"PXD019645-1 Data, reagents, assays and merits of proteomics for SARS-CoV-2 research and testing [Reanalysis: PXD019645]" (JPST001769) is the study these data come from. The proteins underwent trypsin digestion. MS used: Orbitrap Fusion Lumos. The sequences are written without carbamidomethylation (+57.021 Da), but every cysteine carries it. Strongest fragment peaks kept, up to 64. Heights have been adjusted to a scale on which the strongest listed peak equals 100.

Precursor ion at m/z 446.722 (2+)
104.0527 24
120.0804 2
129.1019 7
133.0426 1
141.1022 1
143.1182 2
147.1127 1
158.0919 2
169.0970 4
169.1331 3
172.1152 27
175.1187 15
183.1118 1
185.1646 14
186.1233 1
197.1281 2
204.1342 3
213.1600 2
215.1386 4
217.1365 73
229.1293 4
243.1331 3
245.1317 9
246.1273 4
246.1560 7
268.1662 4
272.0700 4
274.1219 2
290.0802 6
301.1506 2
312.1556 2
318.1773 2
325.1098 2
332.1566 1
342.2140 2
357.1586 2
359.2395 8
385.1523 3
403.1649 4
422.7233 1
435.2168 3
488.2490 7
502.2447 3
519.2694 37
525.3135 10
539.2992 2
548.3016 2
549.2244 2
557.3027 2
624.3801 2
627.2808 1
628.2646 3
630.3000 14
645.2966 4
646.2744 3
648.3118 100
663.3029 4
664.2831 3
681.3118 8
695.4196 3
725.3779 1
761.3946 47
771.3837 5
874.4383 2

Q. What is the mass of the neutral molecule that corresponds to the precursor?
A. It is 891.429 Da, since (m/z − 1.00728) × 2 gives that value.

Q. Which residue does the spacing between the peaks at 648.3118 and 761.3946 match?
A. Taking the difference yields 113.0828, in agreement with leucine or isoleucine (L/I), residue mass 113.0841.

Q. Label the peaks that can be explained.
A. 104.05 -> immonium M, 133.04 -> immonium C(cam), 158.09 -> y1-NH3, 175.12 -> y1, 215.14 -> int. LE-CO, 217.14 -> a2, 229.13 -> y2-NH3, 243.13 -> int. LE, 245.13 -> b2, 246.13 -> int. CI-CO, 246.16 -> y2, 272.07 -> int. EC-H2O, 274.12 -> int. CI, 290.08 -> int. EC, 342.21 -> y3-NH3, 359.24 -> y3, 385.15 -> int. LEC-H2O, 403.16 -> int. LEC, 502.24 -> y4-NH3, 519.27 -> y4, 630.30 -> y5-H2O, 648.31 -> y5, 761.39 -> y6

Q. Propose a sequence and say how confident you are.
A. MLECIAR, 0.99

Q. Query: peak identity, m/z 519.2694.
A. m/z 519.2694 corresponds to y4, i.e. the last 4 residues (CIAR), charge 1+.

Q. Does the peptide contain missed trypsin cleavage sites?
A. Count: 0.

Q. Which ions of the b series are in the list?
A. b2.